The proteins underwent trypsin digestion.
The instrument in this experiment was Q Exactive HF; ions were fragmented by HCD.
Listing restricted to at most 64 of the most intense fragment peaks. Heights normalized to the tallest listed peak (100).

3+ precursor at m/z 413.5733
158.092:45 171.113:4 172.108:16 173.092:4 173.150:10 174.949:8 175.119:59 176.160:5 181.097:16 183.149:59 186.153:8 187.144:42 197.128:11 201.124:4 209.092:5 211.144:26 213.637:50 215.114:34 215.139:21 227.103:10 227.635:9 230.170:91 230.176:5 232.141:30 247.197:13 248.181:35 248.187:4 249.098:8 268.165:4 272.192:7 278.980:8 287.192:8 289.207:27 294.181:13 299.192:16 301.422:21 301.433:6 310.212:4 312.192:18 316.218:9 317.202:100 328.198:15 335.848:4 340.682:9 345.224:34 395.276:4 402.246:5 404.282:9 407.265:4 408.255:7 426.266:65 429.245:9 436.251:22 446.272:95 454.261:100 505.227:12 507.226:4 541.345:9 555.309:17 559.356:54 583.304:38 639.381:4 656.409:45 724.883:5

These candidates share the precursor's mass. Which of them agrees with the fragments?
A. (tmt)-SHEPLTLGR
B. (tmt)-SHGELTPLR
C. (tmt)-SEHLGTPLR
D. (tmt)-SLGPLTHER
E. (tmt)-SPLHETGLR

(tmt)-SHEPLTLGR, candidate A. Counting the matched b and y ions gives 11 for A, 4 for B, 4 for C, 2 for D and 4 for E.

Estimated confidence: 99%
Explained peaks: y1 = 175.12, y2 = 232.14, y3 = 345.22, y4 = 446.27, y5 = 559.36, y6 = 656.41, b1 = 317.20, b2 = 454.26, b2 2+ = 227.64, b3 = 583.30, b4 2+ = 340.68, y1-NH3 = 158.09, y2-NH3 = 215.11, y3-NH3 = 328.20, y4-NH3 = 429.25, y5-H2O = 541.35, y6-NH3 = 639.38, b2-H2O = 436.25, a1 = 289.21, a2 = 426.27, a3 = 555.31, internal LG = 171.11, internal PL-CO = 183.15, internal LT-CO = 187.14, internal LT-H2O = 197.13, internal EP-H2O = 209.09, internal PL = 211.14, internal LT = 215.14, internal EP = 227.10, internal PLT-H2O = 294.18, internal PLT = 312.19, tag ion = 230.17